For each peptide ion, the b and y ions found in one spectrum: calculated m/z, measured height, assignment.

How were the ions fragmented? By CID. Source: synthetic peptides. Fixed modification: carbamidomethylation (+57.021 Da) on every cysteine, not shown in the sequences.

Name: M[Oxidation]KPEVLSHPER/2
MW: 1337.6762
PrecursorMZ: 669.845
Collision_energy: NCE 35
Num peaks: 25
276.1376 16 b2
301.1544 1 b5++
304.1616 2 y2
313.1562 1 y5++
373.1904 1 b3
401.2124 14 b7++
401.2143 14 y3
419.2325 1 y7++
502.2330 1 b4
518.2682 1 b9++
532.2802 18 y9++
538.2732 8 y4
596.3276 6 y10++
601.3014 5 b5
625.3052 26 y5
714.3855 5 b6
738.3893 16 y6
801.4175 3 b7
837.4577 7 y7
938.4764 11 b8
966.5003 2 y8
1035.5292 2 b9
1063.5531 100 y9
1164.5718 5 b10
1191.6481 1 y10

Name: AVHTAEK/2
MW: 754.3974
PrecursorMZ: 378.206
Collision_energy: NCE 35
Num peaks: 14
147.1128 9 y1
171.1128 9 b2
276.1554 8 y2
293.1532 100 y5++
305.1532 1 b6++
308.1717 12 b3
342.6874 16 y6++
347.1925 7 y3
409.2194 2 b4
448.2402 27 y4
480.2565 4 b5
585.2991 53 y5
609.2991 17 b6
684.3675 1 y6

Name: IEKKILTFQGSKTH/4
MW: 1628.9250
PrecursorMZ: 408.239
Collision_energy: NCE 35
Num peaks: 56
129.0659 6 y2++
129.0780 6 y3+++
156.0768 8 y1
158.0887 1 y4+++
167.1128 1 b4+++
177.0958 1 y5+++
186.1181 1 b3++
193.1133 1 y3++
219.7820 1 y6+++
236.6293 2 y4++
242.5022 1 b6+++
243.1339 18 b2
250.1656 5 b4++
257.1244 9 y2
265.1401 5 y5++
268.8048 1 y7+++
276.1848 5 b7+++
302.4874 1 y8+++
306.7076 14 b5++
325.2076 1 b8+++
329.1694 6 y6++
340.1821 8 y9+++
363.2496 14 b6++
367.8937 5 b9+++
371.2289 5 b3
377.8767 7 y10+++
385.2194 13 y3
386.9009 3 b10+++
402.7036 4 y7++
413.7735 1 b7++
415.9116 1 b11+++
420.5751 5 y11+++
453.2274 57 y8++
463.2734 100 y12+++
472.2514 11 y4
487.3077 11 b8++
492.2924 7 b13+++
499.3239 17 b4
506.2876 57 y13+++
509.7694 52 y9++
529.2729 42 y5
551.3370 3 b9++
566.3115 10 y10++
579.8477 3 b10++
612.4079 13 b5
623.3637 2 b11++
630.3589 18 y11++
657.3315 5 y6
687.4112 2 b12++
694.4064 1 y12++
725.4920 1 b6
804.3999 2 y7
826.5397 1 b7
905.4476 1 y8
1018.5316 1 y9
1131.6157 1 y10

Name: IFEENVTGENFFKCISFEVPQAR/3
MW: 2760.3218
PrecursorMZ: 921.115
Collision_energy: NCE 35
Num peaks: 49
350.1928 1 y6++
374.2146 5 y3
390.2024 5 b3
423.7271 6 y7++
467.2431 4 y8++
471.2674 75 y4
519.2449 6 b4
570.3358 38 y5
633.2878 13 b5
667.8479 20 y11++
699.3784 54 y6
732.3563 30 b6
741.3821 11 y12++
778.3750 27 b13++
814.9163 21 y13++
833.4039 34 b7
846.4468 100 y7
858.3903 52 b14++
871.9378 21 y14++
890.4254 52 b8
933.4789 89 y8
936.4591 5 y15++
958.4484 33 b16++
964.9698 29 y16++
1015.4937 74 y17++
1019.4680 26 b9
1031.9825 9 b17++
1046.5629 19 y9
1065.0278 19 y18++
1096.5039 43 b18++
1122.0493 31 y19++
1133.5110 7 b10
1146.0381 27 b19++
1186.5706 19 y20++
1194.5645 7 b20++
1206.5936 11 y10
1251.0919 29 y21++
1258.5938 8 b21++
1280.5793 10 b11
1294.1123 6 b22++
1324.6261 4 y22++
1334.6885 5 y11
1427.6478 8 b12
1481.7570 1 y12
1555.7427 1 b13
1628.8253 1 y13
1715.7734 1 b14
1828.8574 2 b15
1915.8895 2 b16

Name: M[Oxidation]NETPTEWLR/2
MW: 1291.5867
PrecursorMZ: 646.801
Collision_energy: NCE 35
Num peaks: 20
262.0856 16 b2
288.2030 7 y2
391.1282 24 b3
401.2163 4 y6++
451.7402 2 y7++
474.2823 23 y3
492.1759 33 b4
516.2615 2 y8++
573.2829 3 y9++
589.2286 4 b5
603.3250 10 y4
690.2763 2 b6
704.3726 2 y5
801.4254 100 y6
819.3189 7 b7
902.4730 56 y7
1005.3982 5 b8
1031.5156 15 y8
1118.4823 6 b9
1145.5586 4 y9

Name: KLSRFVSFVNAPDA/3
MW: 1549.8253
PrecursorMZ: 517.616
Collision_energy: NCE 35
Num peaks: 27
165.1128 1 b3++
205.0819 2 y2
242.1863 1 b2
243.1634 1 b4++
302.1347 23 y3
329.2183 1 b3
366.2318 1 b6++
373.1718 3 y4
409.7478 1 b7++
483.2820 2 b8++
487.2147 12 y5
532.8162 4 b9++
586.2831 1 y6
589.8376 7 b10++
611.8144 1 y11++
625.3562 100 b11++
632.3879 2 b5
655.3304 1 y12++
673.8826 10 b12++
731.3961 42 b13++
731.4563 42 b6
733.3515 1 y7
818.4883 1 b7
820.3835 2 y8
919.4520 1 y9
965.5567 1 b8
1064.6251 1 b9

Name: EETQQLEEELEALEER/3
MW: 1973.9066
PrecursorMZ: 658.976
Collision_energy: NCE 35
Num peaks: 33
217.1057 6 y3++
259.0925 5 b2
273.6477 13 y4++
304.1616 31 y2
309.1663 2 y5++
360.1401 5 b3
373.6876 3 y6++
430.2296 5 y7++
433.2041 96 y3
488.1987 13 b4
494.7509 18 y8++
546.2882 100 y4
559.2722 34 y9++
616.2573 41 b5
617.3253 100 y5
623.7935 34 y10++
680.3356 76 y11++
729.3414 34 b6
744.3648 16 y12++
746.3679 64 y6
808.3941 7 y13++
858.3840 36 b7
859.4520 31 y7
987.4266 9 b8
988.4946 11 y8
1116.4691 36 b9
1117.5371 27 y9
1229.5532 7 b10
1246.5797 1 y10
1358.5958 5 b11
1359.6638 1 y11
1429.6329 6 b12
1716.8286 1 y14

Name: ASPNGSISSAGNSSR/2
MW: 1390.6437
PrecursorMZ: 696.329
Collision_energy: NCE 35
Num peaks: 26
262.1510 1 y2
349.1830 2 y3
370.1721 1 b4
427.1936 1 b5
463.2259 1 y4
483.2360 1 y10++
514.2256 2 b6
520.2474 8 y5
591.2845 6 y6
617.2946 100 y13++
627.3097 5 b7
660.8105 4 y14++
678.3165 20 y7
714.3417 2 b8
765.3486 19 y8
801.3737 1 b9
872.4108 2 b10
878.4326 6 y9
929.4323 1 b11
965.4647 2 y10
1022.4861 4 y11
1043.4752 1 b12
1130.5072 1 b13
1136.5291 1 y12
1217.5393 1 b14
1233.5818 1 y13

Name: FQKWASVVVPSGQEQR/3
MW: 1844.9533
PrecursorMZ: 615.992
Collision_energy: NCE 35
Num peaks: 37
175.1190 1 y1
276.1343 2 b2
280.6430 1 y4++
303.1775 2 y2
309.1537 1 y5++
331.1765 1 b5++
401.1961 67 y7++
404.2292 8 b3
424.2267 2 b7++
432.2201 1 y3
450.7303 17 y8++
473.7609 21 b8++
500.2645 4 y9++
523.2951 61 b9++
549.7988 2 y10++
560.2787 2 y4
593.3148 1 y11++
617.3002 1 y5
628.8333 1 y12++
643.8482 2 b12++
661.3456 1 b5
704.3322 5 y6
707.8775 1 b13++
721.8730 1 y13++
748.3777 1 b6
772.3988 2 b14++
785.9205 2 y14++
801.3849 100 y7
836.4281 1 b15++
847.4461 4 b7
900.4534 7 y8
946.5145 13 b8
999.5218 1 y9
1045.5829 23 b9
1098.5902 1 y10
1142.6357 1 b10
1185.6222 1 y11

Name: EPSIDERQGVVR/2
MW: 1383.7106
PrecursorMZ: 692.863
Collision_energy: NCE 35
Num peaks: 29
227.1026 1 b2
274.1874 1 y2
314.1347 1 b3
357.7221 3 y6++
373.2558 1 y3
422.2434 27 y7++
427.2187 1 b4
430.2773 1 y4
478.2276 1 b8++
479.7569 1 y8++
536.2989 1 y9++
542.2457 4 b5
556.2725 1 b10++
558.3358 3 y5
579.8149 8 y10++
605.8068 1 b11++
628.3413 100 y11++
671.2883 2 b6
714.4370 4 y6
827.3893 1 b7
843.4796 7 y7
955.4479 1 b8
958.5065 1 y8
1012.4694 1 b9
1071.5906 1 y9
1111.5378 1 b10
1158.6226 1 y10
1210.6062 3 b11
1255.6753 1 y11

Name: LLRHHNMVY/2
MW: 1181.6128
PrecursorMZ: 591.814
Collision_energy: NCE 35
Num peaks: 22
182.0812 1 y1
227.1754 1 b2
281.1496 2 y2
329.2008 1 b5++
383.2765 4 b3
386.2223 18 b6++
400.6790 1 y6++
412.1901 1 y3
451.7425 67 b7++
478.7296 5 y7++
501.2767 100 b8++
520.3354 7 b4
526.2330 1 y4
535.2716 1 y8++
657.3943 13 b5
663.2919 6 y5
771.4373 6 b6
800.3508 3 y6
902.4777 3 b7
956.4519 1 y7
1001.5461 1 b8
1069.5360 1 y8

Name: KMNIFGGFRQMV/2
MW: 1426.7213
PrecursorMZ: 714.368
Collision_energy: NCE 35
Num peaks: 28
249.1267 2 y2
260.1427 3 b2
346.1834 2 b6++
369.1918 3 y6++
374.1856 4 b3
377.1853 2 y3
448.2284 2 b8++
471.2367 6 y8++
487.2697 12 b4
526.2789 14 b9++
533.2864 11 y4
590.3082 20 b10++
634.3381 24 b5
650.3205 20 y11++
655.8284 86 b11++
680.3549 19 y5
691.3596 39 b6
737.3763 16 y6
748.3810 5 b7
794.3978 67 y7
895.4495 8 b8
941.4662 100 y8
1051.5505 9 b9
1054.5503 20 y9
1168.5931 38 y10
1179.6091 2 b10
1299.6337 26 y11
1310.6497 3 b11

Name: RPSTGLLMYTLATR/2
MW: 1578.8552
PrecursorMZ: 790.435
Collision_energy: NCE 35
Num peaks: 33
254.1611 5 b2
276.1666 5 y2
341.1932 9 b3
347.2037 8 y3
363.2189 9 b7++
428.2233 6 y7++
442.2408 4 b4
460.2878 12 y4
499.2623 9 b5
510.2708 9 b9++
541.3074 6 y9++
560.7946 15 b10++
561.3355 19 y5
612.3464 13 b6
617.3367 21 b11++
620.3419 7 y11++
703.3790 22 b13++
712.3843 40 y13++
724.3988 35 y6
725.4304 45 b7
855.4393 19 y7
856.4709 43 b8
968.5234 20 y8
1019.5342 34 b9
1081.6074 15 y9
1120.5819 31 b10
1138.6289 29 y10
1233.6660 29 b11
1239.6765 17 y11
1304.7031 27 b12
1326.7086 24 y12
1405.7509 46 b13
1423.7614 100 y13